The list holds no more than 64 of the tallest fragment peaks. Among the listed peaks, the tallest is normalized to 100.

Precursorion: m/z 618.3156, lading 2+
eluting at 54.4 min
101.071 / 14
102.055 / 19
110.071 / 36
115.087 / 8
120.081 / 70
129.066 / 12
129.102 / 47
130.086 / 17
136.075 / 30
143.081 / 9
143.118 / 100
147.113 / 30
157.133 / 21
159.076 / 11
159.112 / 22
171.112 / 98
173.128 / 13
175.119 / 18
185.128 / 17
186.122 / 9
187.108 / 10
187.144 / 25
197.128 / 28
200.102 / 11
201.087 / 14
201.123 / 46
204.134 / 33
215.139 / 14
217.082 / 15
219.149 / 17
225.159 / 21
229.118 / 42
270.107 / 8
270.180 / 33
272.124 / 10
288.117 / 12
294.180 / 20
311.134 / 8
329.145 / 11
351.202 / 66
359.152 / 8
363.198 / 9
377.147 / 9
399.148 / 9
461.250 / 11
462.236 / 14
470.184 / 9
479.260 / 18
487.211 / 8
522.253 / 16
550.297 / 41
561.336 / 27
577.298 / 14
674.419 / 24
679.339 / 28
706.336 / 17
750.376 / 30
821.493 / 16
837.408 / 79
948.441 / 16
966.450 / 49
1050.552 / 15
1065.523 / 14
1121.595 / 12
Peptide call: GLVESAEAQFGK
Chance of being right: 99%
Modified residues: none
Chemical formula: C54H86N14O19
Backbone bonds with an ion: 10 of 11
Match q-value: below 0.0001
Observed mass: 1234.617 Da
Residues whose order the peaks leave open: G1-L2
Ion assignments:
147.11  y1
204.13  y2
351.20  y3
479.26  y4
550.30  y5
679.34  y6
750.38  y7
837.41  y8
966.45  y9
1065.52  y10
171.11  b2
270.18  b3
129.10  y1-H2O
130.09  y1-NH3
186.12  y2-H2O
187.11  y2-NH3
461.25  y4-H2O
462.24  y4-NH3
948.44  y9-H2O
143.12  a2
159.08  internal-SA
200.10  internal-AQ
201.09  internal-AE
201.12  internal-VE-CO
217.08  internal-ES
229.12  internal-VE
270.11  internal-ESA-H2O
272.12  internal-AEA
288.12  internal-ESA
311.13  internal-EAQ-H2O
329.15  internal-EAQ
359.15  internal-SAEA
101.07  imm. Q
102.06  imm. E
120.08  imm. F

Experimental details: The sample derives from Drosophila melanogaster. The digestion used trypsin. Fragmentation: HCD; instrument: Q Exactive.